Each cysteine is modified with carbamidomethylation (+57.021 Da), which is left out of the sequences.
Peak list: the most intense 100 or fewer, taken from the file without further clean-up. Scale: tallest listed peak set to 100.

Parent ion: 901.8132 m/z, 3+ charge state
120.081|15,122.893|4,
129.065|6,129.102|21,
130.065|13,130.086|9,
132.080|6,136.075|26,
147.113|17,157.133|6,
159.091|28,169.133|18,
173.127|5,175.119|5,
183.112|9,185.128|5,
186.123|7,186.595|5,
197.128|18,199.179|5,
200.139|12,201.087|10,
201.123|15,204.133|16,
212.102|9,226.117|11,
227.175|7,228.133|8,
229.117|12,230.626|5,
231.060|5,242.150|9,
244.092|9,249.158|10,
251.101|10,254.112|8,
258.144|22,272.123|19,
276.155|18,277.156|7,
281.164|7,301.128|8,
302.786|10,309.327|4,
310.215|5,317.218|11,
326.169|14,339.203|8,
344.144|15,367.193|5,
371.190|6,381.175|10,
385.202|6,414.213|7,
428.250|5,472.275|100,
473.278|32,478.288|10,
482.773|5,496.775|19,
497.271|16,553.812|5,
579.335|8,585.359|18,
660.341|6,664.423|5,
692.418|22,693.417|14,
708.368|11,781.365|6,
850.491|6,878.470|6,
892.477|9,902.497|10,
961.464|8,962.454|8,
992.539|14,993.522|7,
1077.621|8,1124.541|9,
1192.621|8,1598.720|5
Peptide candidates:
1) RAIHTLWNILDEVDQQWLPVEK (confidence 90%)
Mods: none
Chemical formula: C124H191N33O35
Error: -0.1 ppm
Matched intensity: 43%
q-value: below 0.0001
Source protein: 2,3-bisphosphoglycerate-dependent phosphoglycerate mutase (gpmA, B4EST0)
Location: 62-83
Labelled peaks: 129.102 is y1-H2O; 130.086 is y1-NH3; 147.113 is y1; 159.091 is immonium W; 258.144 is y2-H2O; 276.155 is y2; 277.156 is y2 isotope; 281.164 is b5-H2O 2+; 326.169 is internal PVE; 344.144 is internal DEV; 414.213 is internal LWN; 472.275 is y4; 473.278 is y4 isotope; 478.288 is b4; 496.775 is b8 2+; 579.335 is b5; 585.359 is y5; 664.423 is a6; 692.418 is b6; 693.417 is b6 isotope; 992.539 is b8

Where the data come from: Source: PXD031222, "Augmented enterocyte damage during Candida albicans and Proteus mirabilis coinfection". Species in the dataset: Candida albicans and Proteus mirabilis HI4320. Recorded for this sample: strain: HI4320; medium: KBM cell culture medium; treatment: none (unconditioned medium); time: 5 h. Peptides were produced with trypsin as the protease. Instrument | Q Exactive HF.